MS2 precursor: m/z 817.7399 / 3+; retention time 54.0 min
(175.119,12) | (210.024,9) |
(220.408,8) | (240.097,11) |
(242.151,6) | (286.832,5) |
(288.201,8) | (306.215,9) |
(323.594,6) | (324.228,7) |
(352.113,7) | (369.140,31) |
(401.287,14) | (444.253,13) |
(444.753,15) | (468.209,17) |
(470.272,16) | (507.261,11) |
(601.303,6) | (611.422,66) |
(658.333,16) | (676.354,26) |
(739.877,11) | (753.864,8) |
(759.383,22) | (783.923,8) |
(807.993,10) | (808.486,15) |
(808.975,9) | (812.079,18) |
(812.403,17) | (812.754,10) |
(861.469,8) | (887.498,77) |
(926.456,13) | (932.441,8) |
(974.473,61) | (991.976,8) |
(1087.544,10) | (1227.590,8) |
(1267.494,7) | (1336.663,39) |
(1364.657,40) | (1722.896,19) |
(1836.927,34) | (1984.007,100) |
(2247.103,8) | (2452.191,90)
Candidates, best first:
  (pyro)-QQEVFDLIRDHISQTGMPPTR (prob. 99%)
Formula: C106H167N31O34S | Calculated mass: 2450.2012 Da | Mass error: -1.4 ppm | Intensity explained: 45% | Bond coverage: 13 of 20 | Observed mass: 2450.198 Da
Explained peaks:
(175.119,12) = y1 | (210.024,9) = ? |
(220.408,8) = ? | (240.097,11) = b2 |
(242.151,6) = ? | (286.832,5) = ? |
(288.201,8) = ? | (306.215,9) = ? |
(323.594,6) = ? | (324.228,7) = ? |
(352.113,7) = b3-NH3 | (369.140,31) = b3 |
(401.287,14) = ? | (444.253,13) = ? |
(444.753,15) = ? | (468.209,17) = b4 |
(470.272,16) = y4 | (507.261,11) = ? |
(601.303,6) = y5 | (611.422,66) = ? |
(658.333,16) = y6 | (676.354,26) = ? |
(739.877,11) = ? | (753.864,8) = ? |
(759.383,22) = y7 | (783.923,8) = ? |
(807.993,10) = ? | (808.486,15) = ? |
(808.975,9) = ? | (812.079,18) = ? |
(812.403,17) = ? | (812.754,10) = ? |
(861.469,8) = y15++ | (887.498,77) = ? |
(926.456,13) = ? | (932.441,8) = ? |
(974.473,61) = y9 | (991.976,8) = ? |
(1087.544,10) = y10 | (1227.590,8) = b10 |
(1267.494,7) = ? | (1336.663,39) = a11 |
(1364.657,40) = b11 | (1722.896,19) = ? |
(1836.927,34) = y16 | (1984.007,100) = y17 |
(2247.103,8) = ? | (2452.191,90) = ?

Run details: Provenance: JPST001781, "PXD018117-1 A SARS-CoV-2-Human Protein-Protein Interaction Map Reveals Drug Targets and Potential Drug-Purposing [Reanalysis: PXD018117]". Affinity-purification mass spectrometry was used to map physical interactions between 26 SARS-CoV-2 proteins, used as baits, and human host proteins in cultured human cells, to find druggable host factors. Enzyme: trypsin. Acquired on Q Exactive Plus.